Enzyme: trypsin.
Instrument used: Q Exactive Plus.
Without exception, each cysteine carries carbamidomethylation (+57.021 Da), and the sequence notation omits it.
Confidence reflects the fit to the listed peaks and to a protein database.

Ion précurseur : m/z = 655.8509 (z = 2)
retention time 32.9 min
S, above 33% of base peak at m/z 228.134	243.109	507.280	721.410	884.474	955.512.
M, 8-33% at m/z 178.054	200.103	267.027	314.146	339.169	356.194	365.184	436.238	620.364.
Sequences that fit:
#1 INQAYTIATSTK (confidence 99%)
PTMs: none
Theoretical neutral mass: 1309.6878 Da
Precursor error: -0.4 ppm
Intensity explained: 91%
Bond coverage: 7 of 11
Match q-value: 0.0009
Precursor neutral mass: 1309.687 Da
Residues whose order the peaks leave open: I1-N2, T9-K12
Fragment matches:
ion	m/z
int. QA	200.10
b2	228.13
int. NQ	243.11
int. NQA	314.15
b3-NH3	339.17
b3	356.19
y4	436.24
y5	507.28
y6	620.36
y7	721.41
y8	884.47
y9	955.51